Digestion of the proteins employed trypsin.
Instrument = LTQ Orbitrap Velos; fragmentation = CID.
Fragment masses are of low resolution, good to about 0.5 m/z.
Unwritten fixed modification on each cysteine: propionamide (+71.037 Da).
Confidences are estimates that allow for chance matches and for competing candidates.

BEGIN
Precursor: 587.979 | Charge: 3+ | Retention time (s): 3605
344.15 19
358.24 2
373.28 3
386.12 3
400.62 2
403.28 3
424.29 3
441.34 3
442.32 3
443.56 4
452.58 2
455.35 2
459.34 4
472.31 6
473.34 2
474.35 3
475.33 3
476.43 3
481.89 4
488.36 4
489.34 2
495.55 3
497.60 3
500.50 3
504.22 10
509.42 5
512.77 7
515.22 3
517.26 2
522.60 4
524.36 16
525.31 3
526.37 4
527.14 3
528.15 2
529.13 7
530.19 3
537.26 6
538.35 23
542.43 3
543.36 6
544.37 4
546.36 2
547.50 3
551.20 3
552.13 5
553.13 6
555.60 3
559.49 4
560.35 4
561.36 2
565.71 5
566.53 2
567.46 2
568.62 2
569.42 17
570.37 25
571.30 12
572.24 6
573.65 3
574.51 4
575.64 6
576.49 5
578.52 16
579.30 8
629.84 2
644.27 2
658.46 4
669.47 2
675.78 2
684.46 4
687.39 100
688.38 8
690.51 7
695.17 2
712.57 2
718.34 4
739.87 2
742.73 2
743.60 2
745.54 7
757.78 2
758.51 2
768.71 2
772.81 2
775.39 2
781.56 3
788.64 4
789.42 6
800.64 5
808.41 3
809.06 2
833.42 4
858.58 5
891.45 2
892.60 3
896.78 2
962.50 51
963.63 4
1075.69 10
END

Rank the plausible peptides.
LAVGYTLDEIPNDITK
Assignment confidence: almost certain, 99%

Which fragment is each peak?
687.39: y6, 962.50: b9, 570.37: y10-H2O++, 538.35: b10++, 344.15: y3-NH3 or y6++, 504.22: b5, 1075.69: b10, 688.38: y6 isotope, 718.34: b7, 833.42: b8, 963.63: b9 isotope

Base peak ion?
That peak, m/z 687.39, is y6: the last 6 residues (PNDITK), charge 1+.